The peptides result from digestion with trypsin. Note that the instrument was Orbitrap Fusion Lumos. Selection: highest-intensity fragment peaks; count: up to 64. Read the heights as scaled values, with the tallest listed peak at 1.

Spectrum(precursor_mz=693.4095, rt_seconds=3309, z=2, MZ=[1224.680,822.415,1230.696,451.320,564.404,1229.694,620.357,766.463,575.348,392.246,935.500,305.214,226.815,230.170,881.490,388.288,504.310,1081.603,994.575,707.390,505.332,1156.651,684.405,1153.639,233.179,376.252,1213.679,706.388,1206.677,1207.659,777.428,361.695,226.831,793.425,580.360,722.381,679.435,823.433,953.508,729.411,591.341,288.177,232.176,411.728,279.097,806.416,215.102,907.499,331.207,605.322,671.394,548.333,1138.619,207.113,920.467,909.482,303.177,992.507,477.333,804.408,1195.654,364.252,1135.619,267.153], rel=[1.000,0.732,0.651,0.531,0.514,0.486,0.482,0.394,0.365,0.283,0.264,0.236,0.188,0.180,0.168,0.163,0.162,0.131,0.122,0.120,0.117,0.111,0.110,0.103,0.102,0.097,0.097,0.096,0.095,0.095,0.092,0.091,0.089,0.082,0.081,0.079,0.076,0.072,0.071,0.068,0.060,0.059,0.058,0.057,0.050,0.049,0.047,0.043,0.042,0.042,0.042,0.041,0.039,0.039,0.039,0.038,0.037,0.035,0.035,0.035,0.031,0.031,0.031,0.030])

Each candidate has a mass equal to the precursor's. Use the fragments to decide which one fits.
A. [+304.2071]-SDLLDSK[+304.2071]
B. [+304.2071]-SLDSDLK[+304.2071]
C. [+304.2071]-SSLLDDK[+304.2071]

B, [+304.2071]-SLDSDLK[+304.2071]. b and y ion matches: 6 for A, 12 for B and 4 for C.

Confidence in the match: 99%
Assigned peaks: 305.214: cleaved tag, 364.252: a1+, 392.246: b1+, 451.320: y1+, 477.333: a2+, 505.332: b2+, 564.404: y2+, 620.357: b3+, 679.435: y3+, 684.405: precursor-H2O++, 707.390: b4+, 766.463: y4+, 804.408: b5-H2O+, 822.415: b5+, 881.490: y5+, 935.500: b6+, 994.575: y6+